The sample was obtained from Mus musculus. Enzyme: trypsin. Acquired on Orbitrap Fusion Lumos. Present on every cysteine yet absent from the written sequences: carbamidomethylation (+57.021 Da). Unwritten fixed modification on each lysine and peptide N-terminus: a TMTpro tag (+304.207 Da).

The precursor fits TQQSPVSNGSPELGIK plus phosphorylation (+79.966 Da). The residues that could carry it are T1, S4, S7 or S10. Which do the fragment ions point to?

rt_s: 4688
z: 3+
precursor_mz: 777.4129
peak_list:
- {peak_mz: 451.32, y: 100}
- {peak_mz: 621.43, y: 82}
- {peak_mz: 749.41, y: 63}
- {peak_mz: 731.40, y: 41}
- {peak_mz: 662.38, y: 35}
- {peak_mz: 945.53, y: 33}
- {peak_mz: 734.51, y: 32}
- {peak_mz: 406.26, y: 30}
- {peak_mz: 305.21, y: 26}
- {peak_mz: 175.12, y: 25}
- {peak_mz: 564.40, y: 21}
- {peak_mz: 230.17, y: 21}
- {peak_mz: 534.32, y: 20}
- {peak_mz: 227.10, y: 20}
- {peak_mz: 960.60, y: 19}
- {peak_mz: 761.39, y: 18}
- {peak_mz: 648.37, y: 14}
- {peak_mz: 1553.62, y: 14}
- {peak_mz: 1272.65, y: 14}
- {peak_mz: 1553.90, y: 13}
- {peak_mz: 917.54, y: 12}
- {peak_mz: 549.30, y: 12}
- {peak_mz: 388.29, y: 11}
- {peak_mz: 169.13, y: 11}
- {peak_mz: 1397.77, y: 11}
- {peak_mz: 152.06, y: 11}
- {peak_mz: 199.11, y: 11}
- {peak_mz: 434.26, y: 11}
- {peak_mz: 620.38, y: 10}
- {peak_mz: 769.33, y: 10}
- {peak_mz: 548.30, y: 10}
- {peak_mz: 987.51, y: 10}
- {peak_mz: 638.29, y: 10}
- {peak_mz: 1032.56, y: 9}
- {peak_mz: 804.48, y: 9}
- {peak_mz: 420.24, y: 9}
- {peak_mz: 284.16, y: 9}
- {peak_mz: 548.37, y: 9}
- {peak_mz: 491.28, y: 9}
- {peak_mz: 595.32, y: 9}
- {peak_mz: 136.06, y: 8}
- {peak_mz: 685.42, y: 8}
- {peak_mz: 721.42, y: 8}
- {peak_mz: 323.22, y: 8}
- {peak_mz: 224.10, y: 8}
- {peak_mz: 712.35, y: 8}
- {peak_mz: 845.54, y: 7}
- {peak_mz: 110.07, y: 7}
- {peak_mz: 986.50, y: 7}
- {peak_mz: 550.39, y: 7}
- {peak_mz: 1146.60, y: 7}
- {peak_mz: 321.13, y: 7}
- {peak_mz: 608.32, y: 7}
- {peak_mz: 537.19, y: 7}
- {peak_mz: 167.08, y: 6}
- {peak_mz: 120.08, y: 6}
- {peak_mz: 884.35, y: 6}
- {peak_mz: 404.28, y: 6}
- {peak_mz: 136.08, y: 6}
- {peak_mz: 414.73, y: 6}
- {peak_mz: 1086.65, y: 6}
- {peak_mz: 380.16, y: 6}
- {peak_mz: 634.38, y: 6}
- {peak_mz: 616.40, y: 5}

It sits on S10: TQQSPVSNGS[Phospho]PELGIK. With the modification on S10 there is a fit to b7 at 1032.56 and b8 at 1146.60; with it on S7 there is not. Evidence: b4 at 749.41, b6 at 945.53 and b7 at 1032.56. Fits S10. Does not fit S4. The fragment evidence, b3 at 662.38, b4 at 749.41 and b6 at 945.53, agrees with S10 but not with T1.

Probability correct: 99%
Fragment assignments: 199.11 (int(PE-CO)), 227.10 (int(PE)), 284.16 (int(SPV)), 305.21 (whole tag), 406.26 (b1), 451.32 (y1), 534.32 (b2), 564.40 (y2), 621.43 (y3), 634.38 (a3), 662.38 (b3), 721.42 (a4), 731.40 (b4-H2O), 734.51 (y4), 749.41 (b4), 845.54 (y5-H2O), 917.54 (a6), 945.53 (b6), 960.60 (y6), 1032.56 (b7), 1086.65 (y8-H3PO4), 1146.60 (b8), 1272.65 (b10-H3PO4)